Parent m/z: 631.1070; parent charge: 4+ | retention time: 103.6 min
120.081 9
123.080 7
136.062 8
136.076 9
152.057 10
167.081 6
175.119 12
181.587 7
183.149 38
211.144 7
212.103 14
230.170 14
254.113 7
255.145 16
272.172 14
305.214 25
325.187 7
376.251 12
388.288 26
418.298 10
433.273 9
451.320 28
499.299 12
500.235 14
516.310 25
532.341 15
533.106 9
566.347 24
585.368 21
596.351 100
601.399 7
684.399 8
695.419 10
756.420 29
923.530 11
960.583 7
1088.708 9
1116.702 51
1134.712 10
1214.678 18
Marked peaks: 175.119: y1 +R, 272.172: y2 +P, 499.299: y4 +NL, 596.351: y5 +P, 695.419: y6 +V, 923.530: y8 +DL, 376.251: b1 +(tmtpro)-A, 1214.678: b6, 255.145: y2-17, 516.310: b3-98, 684.399: b5-98, 1116.702: b6-98, 183.149: internal LP-28, 211.144: internal LP, 212.103: internal PN, 325.187: internal PNL, 500.235: internal PSSLD, 601.399: internal PAK(tmtpro), 305.214: intact tag
Call: (tmtpro)-AAS(ph)PAK(tmtpro)PSSLDLVPNLPR [very high, 98%]
Elemental formula: C97[13C]14H188N25[15N]4O34P
Calculated mass: 2520.3962 Da
Precursor mass error: +1.1 ppm
Matched intensity: 59%
Cleavages seen: 8 of 17
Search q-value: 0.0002
Neutral mass: 2520.399 Da
Order taken from the database: A2-K6, P7-L10, D11-L12, N15-L16

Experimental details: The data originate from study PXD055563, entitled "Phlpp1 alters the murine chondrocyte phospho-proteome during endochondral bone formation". Material from Mus musculus was analysed. Experimental condition: material: chondrocytes; extract: phosphopeptide enriched (Fe-NTA); fraction: 06. Protein digestion was performed with trypsin. The mass spectrometer used for acquisition was Orbitrap Fusion Lumos.